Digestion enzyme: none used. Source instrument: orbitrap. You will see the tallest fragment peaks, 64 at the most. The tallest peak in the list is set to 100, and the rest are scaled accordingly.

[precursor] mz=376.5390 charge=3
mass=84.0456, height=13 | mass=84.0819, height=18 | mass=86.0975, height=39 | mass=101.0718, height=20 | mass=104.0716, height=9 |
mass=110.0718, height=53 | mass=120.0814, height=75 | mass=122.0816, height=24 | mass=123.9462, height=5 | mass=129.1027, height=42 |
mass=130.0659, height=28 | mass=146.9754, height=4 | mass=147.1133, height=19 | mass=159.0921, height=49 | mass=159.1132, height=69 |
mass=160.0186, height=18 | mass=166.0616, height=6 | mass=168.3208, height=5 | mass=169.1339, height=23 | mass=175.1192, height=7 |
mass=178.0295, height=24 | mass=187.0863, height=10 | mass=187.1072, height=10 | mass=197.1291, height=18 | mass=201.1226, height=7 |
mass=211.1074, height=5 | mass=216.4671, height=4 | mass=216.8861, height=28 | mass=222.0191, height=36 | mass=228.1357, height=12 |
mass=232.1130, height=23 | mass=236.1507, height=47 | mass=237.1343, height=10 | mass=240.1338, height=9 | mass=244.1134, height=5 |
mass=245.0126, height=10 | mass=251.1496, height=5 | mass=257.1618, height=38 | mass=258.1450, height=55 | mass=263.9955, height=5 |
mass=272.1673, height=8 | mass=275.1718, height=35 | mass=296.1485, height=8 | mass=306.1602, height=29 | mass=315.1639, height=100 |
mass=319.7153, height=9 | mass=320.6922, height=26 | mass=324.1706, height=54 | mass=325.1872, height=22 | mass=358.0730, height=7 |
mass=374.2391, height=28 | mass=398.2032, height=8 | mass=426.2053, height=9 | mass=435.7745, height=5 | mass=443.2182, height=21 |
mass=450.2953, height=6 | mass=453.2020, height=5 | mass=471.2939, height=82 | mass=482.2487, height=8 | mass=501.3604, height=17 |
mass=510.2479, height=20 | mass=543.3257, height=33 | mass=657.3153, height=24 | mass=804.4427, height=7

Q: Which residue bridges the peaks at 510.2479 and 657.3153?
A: Gap of 147.0674 observed, consistent with residue mass 147.0684 for phenylalanine (F).

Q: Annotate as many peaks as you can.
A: 147.1133 -> y1; 275.1718 -> y2; 374.2391 -> y3; 471.2939 -> y4; 236.1507 -> y4^2; 804.4427 -> y6; 187.1072 -> b2; 324.1706 -> b3; 510.2479 -> b4; 657.3153 -> b5; 129.1027 -> y1-H2O; 257.1618 -> y2-H2O; 258.1450 -> y2-NH3; 306.1602 -> b3-H2O; 482.2487 -> b8-H2O^2; 159.1132 -> a2; 169.1339 -> internal PV-CO; 197.1291 -> internal PV; 228.1357 -> internal VQ; 237.1343 -> internal VH; 325.1872 -> internal PVQ; 84.0456 -> imm. Q-NH3; 84.0819 -> imm. K-NH3; 101.0718 -> imm. Q; 110.0718 -> imm. H; 120.0814 -> imm. F; 159.0921 -> imm. W

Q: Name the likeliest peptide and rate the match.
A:
#1 SVHWFPVQK (high, 99%)

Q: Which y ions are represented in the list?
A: y1, y2, y3, y4 and y6.

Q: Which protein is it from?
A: SRR1-like protein (SRRD, Q9UH36), residues 294 to 302.

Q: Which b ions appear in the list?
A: b2, b3, b4 and b5.

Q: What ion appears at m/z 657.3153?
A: m/z 657.3153 is labelled b5, which refers to the first 5 residues (SVHWF), charge 1+.